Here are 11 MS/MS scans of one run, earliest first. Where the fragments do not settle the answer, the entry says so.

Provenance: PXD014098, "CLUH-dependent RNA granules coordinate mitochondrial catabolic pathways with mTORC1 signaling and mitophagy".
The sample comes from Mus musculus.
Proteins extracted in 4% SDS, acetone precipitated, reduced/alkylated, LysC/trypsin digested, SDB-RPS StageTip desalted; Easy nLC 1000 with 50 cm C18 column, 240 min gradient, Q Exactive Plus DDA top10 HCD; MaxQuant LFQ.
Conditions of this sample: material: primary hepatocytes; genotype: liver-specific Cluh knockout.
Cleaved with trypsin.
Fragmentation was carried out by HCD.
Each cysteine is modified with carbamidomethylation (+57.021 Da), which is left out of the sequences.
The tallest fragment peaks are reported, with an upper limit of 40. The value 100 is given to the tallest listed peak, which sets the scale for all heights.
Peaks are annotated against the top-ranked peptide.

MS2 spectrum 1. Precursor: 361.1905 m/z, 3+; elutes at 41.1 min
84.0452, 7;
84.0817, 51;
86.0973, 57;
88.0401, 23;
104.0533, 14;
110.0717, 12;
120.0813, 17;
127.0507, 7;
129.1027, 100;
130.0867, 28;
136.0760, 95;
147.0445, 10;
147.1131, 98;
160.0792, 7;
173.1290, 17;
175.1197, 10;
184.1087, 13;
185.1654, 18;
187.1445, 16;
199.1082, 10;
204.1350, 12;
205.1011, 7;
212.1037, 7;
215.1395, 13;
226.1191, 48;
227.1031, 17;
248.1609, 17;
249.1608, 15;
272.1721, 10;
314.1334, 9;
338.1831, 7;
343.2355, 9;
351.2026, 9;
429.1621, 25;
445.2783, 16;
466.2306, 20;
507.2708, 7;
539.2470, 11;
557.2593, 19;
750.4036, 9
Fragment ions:
y1 +R 175.1197
y2 +P 272.1721
y6 750.4036
a2 205.1011
immonium L/I 86.0973
immonium M 104.0533
immonium H 110.0717
Match: MTVNNLHPR (confidence 0.35)

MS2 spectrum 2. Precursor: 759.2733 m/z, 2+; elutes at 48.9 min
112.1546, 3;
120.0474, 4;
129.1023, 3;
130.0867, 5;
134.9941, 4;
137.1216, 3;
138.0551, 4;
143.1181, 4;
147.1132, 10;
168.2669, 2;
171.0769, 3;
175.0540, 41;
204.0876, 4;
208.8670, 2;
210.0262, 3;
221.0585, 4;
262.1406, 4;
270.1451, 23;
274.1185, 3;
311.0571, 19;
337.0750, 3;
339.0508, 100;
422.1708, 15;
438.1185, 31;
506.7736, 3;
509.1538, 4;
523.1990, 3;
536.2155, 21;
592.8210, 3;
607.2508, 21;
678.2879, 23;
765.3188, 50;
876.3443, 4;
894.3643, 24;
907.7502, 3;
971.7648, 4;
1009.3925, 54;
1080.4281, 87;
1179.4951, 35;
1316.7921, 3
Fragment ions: -
Match: no confident match

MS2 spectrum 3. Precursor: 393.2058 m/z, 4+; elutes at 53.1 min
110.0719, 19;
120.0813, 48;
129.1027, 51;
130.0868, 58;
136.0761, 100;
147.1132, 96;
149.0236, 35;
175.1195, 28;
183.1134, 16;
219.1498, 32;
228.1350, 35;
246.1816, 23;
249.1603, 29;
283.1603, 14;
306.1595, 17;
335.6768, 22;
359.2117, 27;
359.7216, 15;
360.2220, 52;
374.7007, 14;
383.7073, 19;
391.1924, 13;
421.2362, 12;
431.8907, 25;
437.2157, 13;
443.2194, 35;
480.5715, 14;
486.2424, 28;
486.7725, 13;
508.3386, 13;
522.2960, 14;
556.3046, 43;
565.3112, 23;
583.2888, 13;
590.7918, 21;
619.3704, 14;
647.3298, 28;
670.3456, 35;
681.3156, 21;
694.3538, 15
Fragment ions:
y1 +K 147.1132
y4 +FRD 565.3112
y4²⁺ 283.1603
y5 +E 694.3538
y6²⁺ +S 391.1924
y9²⁺ +RNE 590.7918
y10²⁺ +L 647.3298
y10³⁺ 431.8907
y11³⁺ +Y 486.2424
y1-H2O 129.1027
y1-NH3 130.0868
a2 249.1603
immonium F 120.0813
immonium Y 136.0761
Match: IYLRNESEFRDK (confidence 0.95)
Precursor mass error: -0.4 ppm; Order taken from the database: R4-E6, F9-D11

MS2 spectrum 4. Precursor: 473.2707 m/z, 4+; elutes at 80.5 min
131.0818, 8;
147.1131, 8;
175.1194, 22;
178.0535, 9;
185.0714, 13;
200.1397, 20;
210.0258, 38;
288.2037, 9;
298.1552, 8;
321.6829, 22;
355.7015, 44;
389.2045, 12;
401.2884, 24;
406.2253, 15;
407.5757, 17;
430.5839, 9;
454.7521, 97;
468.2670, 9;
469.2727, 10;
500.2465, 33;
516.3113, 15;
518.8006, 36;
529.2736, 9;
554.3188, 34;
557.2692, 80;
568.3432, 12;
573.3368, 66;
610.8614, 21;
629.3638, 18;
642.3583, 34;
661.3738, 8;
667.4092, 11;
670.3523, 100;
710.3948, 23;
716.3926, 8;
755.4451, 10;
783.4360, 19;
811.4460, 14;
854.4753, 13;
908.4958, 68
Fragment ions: -
Match: none found

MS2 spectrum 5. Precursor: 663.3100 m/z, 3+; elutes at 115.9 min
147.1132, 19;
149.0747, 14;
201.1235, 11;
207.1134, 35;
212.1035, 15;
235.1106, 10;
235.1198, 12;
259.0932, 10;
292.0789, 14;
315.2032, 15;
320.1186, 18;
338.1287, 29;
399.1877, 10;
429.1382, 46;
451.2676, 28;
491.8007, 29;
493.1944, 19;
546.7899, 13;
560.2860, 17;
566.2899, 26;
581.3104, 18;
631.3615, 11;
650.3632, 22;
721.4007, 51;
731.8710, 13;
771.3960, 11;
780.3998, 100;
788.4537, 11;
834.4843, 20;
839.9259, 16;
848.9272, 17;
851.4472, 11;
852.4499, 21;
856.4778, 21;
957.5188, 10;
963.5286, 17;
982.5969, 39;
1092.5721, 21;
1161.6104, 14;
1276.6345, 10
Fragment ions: -
Match: no peptide assigned
Part of the spectrum fits: SFEEIAAEFRK [z=2] - y1 147.1132, b4 493.1944, y5 650.3632, y6 721.4007, y7 834.4843, y8 963.5286, y9 1092.5721

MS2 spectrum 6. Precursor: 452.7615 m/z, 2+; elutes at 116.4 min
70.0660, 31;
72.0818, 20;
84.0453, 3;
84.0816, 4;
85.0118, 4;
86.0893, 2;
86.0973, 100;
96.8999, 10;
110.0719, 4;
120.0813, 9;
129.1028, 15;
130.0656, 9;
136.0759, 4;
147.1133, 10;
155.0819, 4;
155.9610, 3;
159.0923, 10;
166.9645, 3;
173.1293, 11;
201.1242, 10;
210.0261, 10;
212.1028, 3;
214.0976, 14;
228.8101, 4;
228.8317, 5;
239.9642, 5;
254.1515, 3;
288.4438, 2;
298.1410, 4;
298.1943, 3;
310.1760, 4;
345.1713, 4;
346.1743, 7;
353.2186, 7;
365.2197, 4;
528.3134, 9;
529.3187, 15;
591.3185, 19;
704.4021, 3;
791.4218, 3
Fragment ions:
y1 +K 147.1133
y3 +AF 365.2197
y5 +PE 591.3185
y6 +L 704.4021
b2 +IS 201.1242
y1-H2O 129.1028
a2 173.1293
internal-PEA 298.1410
immonium P 70.0660
immonium E-H2O 84.0453
immonium K-NH3 84.0816
immonium L/I 86.0973
immonium F 120.0813
Match: ISLPEAFK (confidence 0.80)

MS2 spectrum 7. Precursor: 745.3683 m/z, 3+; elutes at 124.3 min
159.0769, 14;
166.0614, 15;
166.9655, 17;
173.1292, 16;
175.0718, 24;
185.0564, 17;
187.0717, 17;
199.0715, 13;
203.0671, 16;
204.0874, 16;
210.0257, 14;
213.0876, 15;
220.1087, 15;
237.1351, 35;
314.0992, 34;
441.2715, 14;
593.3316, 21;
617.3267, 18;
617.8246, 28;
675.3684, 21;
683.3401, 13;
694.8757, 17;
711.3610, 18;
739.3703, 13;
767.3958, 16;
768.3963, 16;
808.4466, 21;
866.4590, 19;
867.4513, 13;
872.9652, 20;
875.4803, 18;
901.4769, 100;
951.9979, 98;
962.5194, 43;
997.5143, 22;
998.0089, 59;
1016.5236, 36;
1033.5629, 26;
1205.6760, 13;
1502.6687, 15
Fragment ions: -
Match: no peptide assigned

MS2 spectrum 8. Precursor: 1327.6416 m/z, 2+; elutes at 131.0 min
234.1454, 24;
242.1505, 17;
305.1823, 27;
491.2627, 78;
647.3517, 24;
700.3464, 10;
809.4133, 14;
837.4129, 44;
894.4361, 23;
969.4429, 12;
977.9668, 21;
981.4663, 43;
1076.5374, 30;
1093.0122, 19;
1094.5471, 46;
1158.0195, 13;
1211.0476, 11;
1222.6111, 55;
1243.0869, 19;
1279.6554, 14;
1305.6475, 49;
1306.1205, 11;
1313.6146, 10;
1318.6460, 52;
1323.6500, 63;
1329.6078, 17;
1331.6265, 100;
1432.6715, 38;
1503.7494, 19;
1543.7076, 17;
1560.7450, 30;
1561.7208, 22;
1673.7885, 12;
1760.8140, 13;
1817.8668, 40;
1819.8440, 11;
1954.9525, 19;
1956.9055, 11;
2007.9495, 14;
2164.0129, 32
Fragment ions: -
Match: no peptide assigned

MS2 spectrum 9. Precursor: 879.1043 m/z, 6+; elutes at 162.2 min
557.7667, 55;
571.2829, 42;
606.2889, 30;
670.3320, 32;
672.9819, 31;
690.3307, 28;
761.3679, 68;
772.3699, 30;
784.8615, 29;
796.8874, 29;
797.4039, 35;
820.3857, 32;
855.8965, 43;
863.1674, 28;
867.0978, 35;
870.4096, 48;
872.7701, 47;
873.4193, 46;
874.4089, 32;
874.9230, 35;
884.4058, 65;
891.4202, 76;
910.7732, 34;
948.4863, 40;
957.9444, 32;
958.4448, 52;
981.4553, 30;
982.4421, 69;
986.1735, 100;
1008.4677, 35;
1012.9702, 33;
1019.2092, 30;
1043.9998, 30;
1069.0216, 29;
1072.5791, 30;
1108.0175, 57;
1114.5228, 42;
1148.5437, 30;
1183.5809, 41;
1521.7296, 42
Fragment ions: -
Match: unassigned

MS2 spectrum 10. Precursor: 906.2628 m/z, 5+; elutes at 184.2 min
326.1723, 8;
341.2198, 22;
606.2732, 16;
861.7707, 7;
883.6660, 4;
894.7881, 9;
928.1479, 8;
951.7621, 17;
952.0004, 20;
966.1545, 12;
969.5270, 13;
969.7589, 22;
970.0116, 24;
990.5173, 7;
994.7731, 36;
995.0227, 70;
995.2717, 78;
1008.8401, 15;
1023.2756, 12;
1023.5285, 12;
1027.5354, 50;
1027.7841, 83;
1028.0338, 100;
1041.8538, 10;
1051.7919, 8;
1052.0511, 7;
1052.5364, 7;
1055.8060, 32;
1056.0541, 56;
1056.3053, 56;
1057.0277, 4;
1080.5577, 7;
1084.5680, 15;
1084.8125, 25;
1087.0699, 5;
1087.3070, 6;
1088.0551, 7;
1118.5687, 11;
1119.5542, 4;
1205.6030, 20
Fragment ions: -
Match: not identified

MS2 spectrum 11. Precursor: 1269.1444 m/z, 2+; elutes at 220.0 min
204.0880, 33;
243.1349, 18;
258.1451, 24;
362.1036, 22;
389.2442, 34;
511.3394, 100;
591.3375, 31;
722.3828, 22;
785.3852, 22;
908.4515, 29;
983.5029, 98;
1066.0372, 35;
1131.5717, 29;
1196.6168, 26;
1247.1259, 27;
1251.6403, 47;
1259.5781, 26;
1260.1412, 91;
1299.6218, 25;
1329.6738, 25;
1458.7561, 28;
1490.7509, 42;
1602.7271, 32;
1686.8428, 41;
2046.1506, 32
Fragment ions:
y3 +LEK 389.2442
y5 +TT 591.3375
y6 +M 722.3828
b5 511.3394
b9 983.5029
b13 1458.7561
b15 +EV 1686.8428
b16²⁺ +E 908.4515
b20²⁺ 1131.5717
y2-H2O 258.1451
y20-NH3²⁺ 1196.6168
b14-H2O²⁺ 785.3852
b19-H2O²⁺ 1066.0372
prec-H2O²⁺ 1260.1412
internal-LE 243.1349
Match: GARLIPEMDQVFTEVEMTTLEK (confidence 0.90)
Precursor mass error: +7.5 ppm; Order taken from the database: G1-I5, P6-D9, Q10-T13, E14-V15, E21-K22